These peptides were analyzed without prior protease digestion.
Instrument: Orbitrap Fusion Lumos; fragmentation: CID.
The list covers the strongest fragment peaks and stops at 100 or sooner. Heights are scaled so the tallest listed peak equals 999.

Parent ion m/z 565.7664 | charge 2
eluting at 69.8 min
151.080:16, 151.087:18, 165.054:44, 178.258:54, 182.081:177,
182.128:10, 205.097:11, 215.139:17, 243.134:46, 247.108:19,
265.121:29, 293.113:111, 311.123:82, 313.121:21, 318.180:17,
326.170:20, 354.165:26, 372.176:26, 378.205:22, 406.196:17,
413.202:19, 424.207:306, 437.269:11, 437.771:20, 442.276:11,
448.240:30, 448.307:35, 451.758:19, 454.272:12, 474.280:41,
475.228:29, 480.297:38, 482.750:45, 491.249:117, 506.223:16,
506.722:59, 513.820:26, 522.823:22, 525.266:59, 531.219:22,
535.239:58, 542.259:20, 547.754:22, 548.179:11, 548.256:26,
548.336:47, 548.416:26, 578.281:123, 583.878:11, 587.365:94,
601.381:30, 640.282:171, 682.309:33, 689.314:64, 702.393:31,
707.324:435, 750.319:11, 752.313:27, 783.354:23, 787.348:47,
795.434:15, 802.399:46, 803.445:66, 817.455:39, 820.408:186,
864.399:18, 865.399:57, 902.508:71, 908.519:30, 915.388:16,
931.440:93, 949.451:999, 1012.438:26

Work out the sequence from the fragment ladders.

In neutral form, the 2+ precursor at m/z 565.7664 has a mass of 1129.518 Da.

y ions: C-terminus first, starting mass water plus a proton (19.018):
y1 182.081: +163.063 = Y
y2 311.123: +129.042 = E
y3 424.207: +113.084 = L/I
y5 640.282: +216.075 = a gap (could be C + L/I, or D + T, or E + S, in either order)
y6 787.348: +147.066 = F
From the last y ion to the intact peptide (MH+): 343.18 = residues not identified by this step

b series (read from the N-terminus; start 1.007, a proton):
b2 215.139: +214.132 = a gap (could be L/I + T, in either order)
b4 491.249: +276.110 = a gap (could be E + F, in either order)
b5 578.281: +87.032 = S
b6 707.324: +129.043 = E
b7 820.408: +113.084 = L/I
b8 949.451: +129.043 = E
Between the last b ion and the whole peptide (MH+ - H2O): 163.06 = Y

From b 215.139, y 787.348 and the neutral mass: 129.05 = E

Partial sequence: <214.132>EFSELEY. Any L could be I.

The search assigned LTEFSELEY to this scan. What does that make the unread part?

Gap 214.132 -> LT (214.132)
The whole peptide comes to 1129.518 Da, against 1129.518 measured.

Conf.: firm, 99%
Peak identities: 182.08: y(1); 215.14: b(2); 243.13: EL internal; 293.11: y(2)-H2O; 311.12: y(2); 326.17: b(3)-H2O; 354.17: ELE-H2O internal; 372.18: ELE internal; 406.20: y(3)-H2O; 424.21: y(3); 491.25: b(4); 535.24: y(4)-H2O; 578.28: b(5); 640.28: y(5); 689.31: b(6)-H2O; 707.32: b(6); 787.35: y(6); 802.40: b(7)-H2O; 820.41: b(7); 931.44: b(8)-H2O; 949.45: b(8)